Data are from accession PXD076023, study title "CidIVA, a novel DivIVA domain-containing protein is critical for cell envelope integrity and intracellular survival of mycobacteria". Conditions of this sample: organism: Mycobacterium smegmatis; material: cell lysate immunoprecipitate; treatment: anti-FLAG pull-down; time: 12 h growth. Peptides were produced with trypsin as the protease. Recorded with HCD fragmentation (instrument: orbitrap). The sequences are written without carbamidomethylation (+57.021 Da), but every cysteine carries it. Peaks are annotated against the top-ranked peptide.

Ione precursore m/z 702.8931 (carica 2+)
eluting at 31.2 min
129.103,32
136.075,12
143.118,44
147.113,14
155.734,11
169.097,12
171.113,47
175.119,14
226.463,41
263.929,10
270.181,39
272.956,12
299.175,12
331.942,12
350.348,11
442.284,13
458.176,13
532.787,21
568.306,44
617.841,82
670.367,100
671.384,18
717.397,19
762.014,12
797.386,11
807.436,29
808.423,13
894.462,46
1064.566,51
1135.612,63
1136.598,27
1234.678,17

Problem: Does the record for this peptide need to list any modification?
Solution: No.

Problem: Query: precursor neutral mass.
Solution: 1403.772 Da, the result of (m/z minus 1.00728) times 2.

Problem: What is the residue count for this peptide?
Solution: 14 residues.

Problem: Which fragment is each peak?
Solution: 175.119 is y1; 670.367 is y6; 807.436 is y7; 894.462 is y8; 1064.566 is y10; 532.787 is y10^2+; 1135.612 is y11; 568.306 is y11^2+; 1234.678 is y12; 617.841 is y12^2+; 171.113 is b2; 270.181 is b3; 143.118 is a2

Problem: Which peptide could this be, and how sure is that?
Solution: AVVAGLSHPMGPLR
Confidence: 0.99
Other candidates: none close

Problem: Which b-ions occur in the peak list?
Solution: b2 and b3.

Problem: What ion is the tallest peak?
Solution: Ion y6 is the peak at m/z 670.367: the last 6 residues (PMGPLR), charge 1+.

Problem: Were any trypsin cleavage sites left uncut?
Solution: Zero.